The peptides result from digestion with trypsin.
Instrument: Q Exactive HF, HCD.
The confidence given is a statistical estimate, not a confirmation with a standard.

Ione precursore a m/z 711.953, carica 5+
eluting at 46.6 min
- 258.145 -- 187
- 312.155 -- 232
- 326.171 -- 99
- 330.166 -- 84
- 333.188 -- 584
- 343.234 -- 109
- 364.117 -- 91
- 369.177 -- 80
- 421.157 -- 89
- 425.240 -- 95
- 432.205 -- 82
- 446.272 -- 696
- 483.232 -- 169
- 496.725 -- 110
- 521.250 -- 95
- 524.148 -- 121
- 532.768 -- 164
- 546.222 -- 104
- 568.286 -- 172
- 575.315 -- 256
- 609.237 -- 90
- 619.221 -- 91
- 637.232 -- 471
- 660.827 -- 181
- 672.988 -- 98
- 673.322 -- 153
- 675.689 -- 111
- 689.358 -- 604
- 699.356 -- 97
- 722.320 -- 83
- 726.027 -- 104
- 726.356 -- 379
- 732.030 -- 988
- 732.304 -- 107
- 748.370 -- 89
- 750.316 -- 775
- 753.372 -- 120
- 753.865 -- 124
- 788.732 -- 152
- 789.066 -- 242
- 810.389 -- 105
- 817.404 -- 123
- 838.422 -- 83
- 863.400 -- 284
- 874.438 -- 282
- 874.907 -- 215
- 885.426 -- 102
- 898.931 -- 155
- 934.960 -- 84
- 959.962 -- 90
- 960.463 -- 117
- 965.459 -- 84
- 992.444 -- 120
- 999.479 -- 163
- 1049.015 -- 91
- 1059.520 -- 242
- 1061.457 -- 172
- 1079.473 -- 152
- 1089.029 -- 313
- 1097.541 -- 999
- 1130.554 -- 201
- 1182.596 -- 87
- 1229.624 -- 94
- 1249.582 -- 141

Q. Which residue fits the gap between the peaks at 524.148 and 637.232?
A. gap=113.084; residue=leucine or isoleucine (L/I); residue mass=113.084

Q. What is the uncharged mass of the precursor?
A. Computed: 3554.729 Da. Method: (m/z − 1.00728) × 5.

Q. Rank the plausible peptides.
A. SEM[Oxidation]C[Carbamidomethyl]LILESLGIPVEVHHHEVAGQGQNEIGTR
Certainty: 0.99
Could also be: -

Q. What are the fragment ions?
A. 333.19 -> y3, 446.27 -> y4, 575.32 -> y5, 689.36 -> y6, 874.44 -> y8, 1059.52 -> y10, 1130.55 -> y11, 1229.62 -> y12, 748.37 -> y14²⁺, 885.43 -> y16²⁺, 934.96 -> y17²⁺, 999.48 -> y18²⁺, 1049.02 -> y19²⁺, 1097.54 -> y20²⁺, 732.03 -> y20³⁺, 1182.60 -> y22²⁺, 788.73 -> y22³⁺, 364.12 -> b3, 524.15 -> b4, 637.23 -> b5, 750.32 -> b6, 863.40 -> b7, 992.44 -> b8, 1079.47 -> b9, 1249.58 -> b11, 1089.03 -> y20-NH3²⁺, 619.22 -> b5-H2O, 732.30 -> b6-H2O, 1061.46 -> b9-H2O, 609.24 -> a5, 722.32 -> a6, 258.15 -> int. SLG, 312.16 -> int. LES-H2O, 326.17 -> int. PVE, 330.17 -> int. LES, 421.16 -> int. M[Oxidation]C[Carbamidomethyl]L, 425.24 -> int. PVEV, 699.36 -> int. PVEVHH, 789.07 -> y22³⁺ 13C

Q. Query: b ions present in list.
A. b3, b4, b5, b6, b7, b8, b9 and b11.

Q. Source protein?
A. Glutamine synthetase (glnA1, Q0K990), residues 196 to 227.

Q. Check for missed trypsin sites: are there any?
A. It has none.

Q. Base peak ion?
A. Peak m/z 1097.541 -> y20²⁺: the last 20 residues (PVEVHHHEVAGQGQNEIGTR), charge 2+.